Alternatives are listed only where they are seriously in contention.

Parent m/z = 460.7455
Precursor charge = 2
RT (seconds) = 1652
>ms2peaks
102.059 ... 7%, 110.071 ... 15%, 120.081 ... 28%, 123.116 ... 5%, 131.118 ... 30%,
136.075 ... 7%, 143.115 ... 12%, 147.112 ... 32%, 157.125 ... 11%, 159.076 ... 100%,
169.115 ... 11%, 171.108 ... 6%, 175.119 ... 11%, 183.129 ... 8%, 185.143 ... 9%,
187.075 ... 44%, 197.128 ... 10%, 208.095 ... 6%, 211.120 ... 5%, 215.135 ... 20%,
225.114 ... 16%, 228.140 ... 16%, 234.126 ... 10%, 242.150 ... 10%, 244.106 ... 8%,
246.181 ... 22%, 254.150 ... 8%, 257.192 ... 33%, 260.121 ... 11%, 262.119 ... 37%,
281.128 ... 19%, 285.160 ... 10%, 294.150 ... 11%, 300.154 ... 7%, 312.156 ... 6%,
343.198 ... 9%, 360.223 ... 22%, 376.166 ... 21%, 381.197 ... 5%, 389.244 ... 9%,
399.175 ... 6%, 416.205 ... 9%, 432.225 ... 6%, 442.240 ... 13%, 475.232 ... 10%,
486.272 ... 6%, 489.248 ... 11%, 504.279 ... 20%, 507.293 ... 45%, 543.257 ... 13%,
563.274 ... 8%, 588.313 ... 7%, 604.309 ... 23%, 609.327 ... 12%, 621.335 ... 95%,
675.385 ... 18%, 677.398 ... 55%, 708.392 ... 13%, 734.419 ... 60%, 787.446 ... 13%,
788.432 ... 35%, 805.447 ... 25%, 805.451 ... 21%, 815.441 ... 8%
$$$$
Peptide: DALNFNVK
Reliability: 0.99
Molecular formula: C41H65N11O13
Precursor mass error: +0.1 ppm
Matched intensity: 52%
Backbone bonds with an ion: 7 of 7
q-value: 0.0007
Precursor neutral mass: 919.476 Da
Residues whose order the peaks leave open: none
Peaks accounted for: 120.081 F immonium; 147.112 y1; 159.076 a2; 187.075 b2; 246.181 y2; 254.150 y4²⁺; 262.119 int. NF; 300.154 b3; 343.198 y3-NH3; 360.223 y3; 475.232 int. NFNV; 489.248 int. LNFN; 507.293 y4; 543.257 b5-H2O; 604.309 y5-NH3; 621.335 y5; 734.419 y6; 788.432 y7-NH3; 805.451 y7

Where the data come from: The protease here was trypsin.